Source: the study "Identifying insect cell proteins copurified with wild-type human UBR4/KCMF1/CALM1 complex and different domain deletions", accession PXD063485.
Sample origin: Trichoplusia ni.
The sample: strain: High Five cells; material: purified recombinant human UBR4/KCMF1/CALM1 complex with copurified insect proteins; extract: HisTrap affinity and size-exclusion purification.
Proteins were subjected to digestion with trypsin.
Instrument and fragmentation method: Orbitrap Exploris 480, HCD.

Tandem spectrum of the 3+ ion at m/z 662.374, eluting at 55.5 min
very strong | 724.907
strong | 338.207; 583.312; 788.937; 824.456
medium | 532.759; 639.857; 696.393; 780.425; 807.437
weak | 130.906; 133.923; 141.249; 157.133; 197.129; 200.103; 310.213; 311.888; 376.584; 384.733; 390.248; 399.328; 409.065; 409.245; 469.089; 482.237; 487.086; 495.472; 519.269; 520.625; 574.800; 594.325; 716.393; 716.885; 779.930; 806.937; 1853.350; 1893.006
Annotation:
390.248: y3
583.312: y9^2
639.857: y10^2
696.393: y11^2
724.907: y12^2
788.937: y13^2
824.456: y14^2
338.207: b3
409.245: b4
594.325: b6
574.800: y9-17^2
716.393: y12-17^2
779.930: y13-18^2
780.425: y13-17^2
197.129: a2
310.213: a3
200.103: int. AQ
Best hit: [Glu->pyro-Glu]-ELLAQGLLPQRQHERSK 0.40
Observed mass: 1984.100 Da